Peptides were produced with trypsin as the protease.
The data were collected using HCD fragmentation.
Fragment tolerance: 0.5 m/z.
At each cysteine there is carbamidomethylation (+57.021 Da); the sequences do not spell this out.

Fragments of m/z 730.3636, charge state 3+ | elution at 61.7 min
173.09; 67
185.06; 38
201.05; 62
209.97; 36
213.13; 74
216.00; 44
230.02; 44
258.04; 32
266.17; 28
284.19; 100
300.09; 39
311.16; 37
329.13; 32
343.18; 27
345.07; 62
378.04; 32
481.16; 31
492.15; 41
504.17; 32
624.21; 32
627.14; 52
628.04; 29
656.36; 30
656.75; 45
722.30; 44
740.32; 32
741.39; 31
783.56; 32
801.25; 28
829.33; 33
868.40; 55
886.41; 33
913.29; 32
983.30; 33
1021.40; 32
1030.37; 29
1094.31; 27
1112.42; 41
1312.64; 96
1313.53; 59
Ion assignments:
| m/z | ion |
|---|---|
| 185.06 | a2 |
| 213.13 | b2 |
| 266.17 | b3-H2O |
| 284.19 | b3 |
| 868.40 | b17 2+ |
Call: DPAQRNQGTTPKGSPSICFK, 60%
Neutral mass: 2188.069 Da